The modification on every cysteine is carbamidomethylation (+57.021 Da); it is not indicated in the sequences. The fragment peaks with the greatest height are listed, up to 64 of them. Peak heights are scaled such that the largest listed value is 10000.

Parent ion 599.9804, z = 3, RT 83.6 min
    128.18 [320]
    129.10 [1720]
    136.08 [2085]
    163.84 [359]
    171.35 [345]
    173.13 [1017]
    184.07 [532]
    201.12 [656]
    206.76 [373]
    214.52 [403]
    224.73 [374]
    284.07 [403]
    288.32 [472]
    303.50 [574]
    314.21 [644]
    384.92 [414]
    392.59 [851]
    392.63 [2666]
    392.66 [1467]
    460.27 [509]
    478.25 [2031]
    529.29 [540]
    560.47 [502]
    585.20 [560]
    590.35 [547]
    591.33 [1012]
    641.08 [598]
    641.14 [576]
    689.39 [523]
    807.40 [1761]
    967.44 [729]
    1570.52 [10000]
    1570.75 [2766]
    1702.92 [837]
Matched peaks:
478.25  y4
591.33  y5
807.40  y7
967.44  y8
201.12  b2
314.21  b3
173.13  a2
136.08  imm(Y)
Peptide candidates:
- SLLLQYLCSEIMATR | 90%
PTMs: only the fixed ones
Formula: C78H132N20O24S2
Calculated mass: 1796.9165 Da
Error: +1.6 ppm
Share of listed intensity explained: 25%
Cleavages seen: 6 of 14
Residues whose order the peaks leave open: S1-L2, L4-L7, S9-E10, M12-R15

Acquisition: Species: Schistosoma mansoni. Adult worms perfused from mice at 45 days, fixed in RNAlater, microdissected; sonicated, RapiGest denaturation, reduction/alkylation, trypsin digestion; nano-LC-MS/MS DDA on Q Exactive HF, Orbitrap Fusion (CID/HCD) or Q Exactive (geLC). The sample: material: esophageal fragment; time: adult, 45 days after mouse infection. Proteolysis: trypsin.